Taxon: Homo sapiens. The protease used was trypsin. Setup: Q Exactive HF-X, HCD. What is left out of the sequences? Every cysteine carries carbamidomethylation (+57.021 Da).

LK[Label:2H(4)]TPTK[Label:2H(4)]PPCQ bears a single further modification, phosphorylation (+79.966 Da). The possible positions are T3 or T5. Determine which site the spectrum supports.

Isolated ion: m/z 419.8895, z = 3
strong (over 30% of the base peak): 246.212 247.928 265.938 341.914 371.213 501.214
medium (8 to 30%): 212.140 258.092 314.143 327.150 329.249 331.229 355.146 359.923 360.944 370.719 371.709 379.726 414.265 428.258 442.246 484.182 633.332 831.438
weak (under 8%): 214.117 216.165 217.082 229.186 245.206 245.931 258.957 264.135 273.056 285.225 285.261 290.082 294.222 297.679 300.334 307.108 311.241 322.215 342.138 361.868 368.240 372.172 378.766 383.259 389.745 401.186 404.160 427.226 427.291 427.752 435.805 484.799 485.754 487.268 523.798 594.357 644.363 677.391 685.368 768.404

The modification is placed on T3, which gives LK[Label:2H(4)]T[Phospho]PTK[Label:2H(4)]PPCQ. T3 accounts for b3^2 at 214.117, b3 at 427.226 and y7 at 831.438, which T5 cannot do.

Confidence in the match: 98%
Annotated peaks: 307.108 is y2 +CQ | 404.160 is y3 +P | 501.214 is y4 +P | 633.332 is y5 +K[Label:2H(4)] | 831.438 is y7 +PT | 246.212 is b2 +LK[Label:2H(4)] | 427.226 is b3 +T[Phospho] | 214.117 is b3^2 | 427.752 is b7^2 | 290.082 is y2-NH3 | 484.182 is y4-NH3 | 523.798 is y9-H3PO4^2 | 229.186 is b2-NH3 | 329.249 is b3-H3PO4 | 378.766 is b7-H3PO4^2 | 427.291 is b8-H3PO4^2 | 331.229 is int PTK[Label:2H(4)] | 355.146 is int PPC | 487.268 is int K[Label:2H(4)]PPC | 685.368 is int PTK[Label:2H(4)]PPC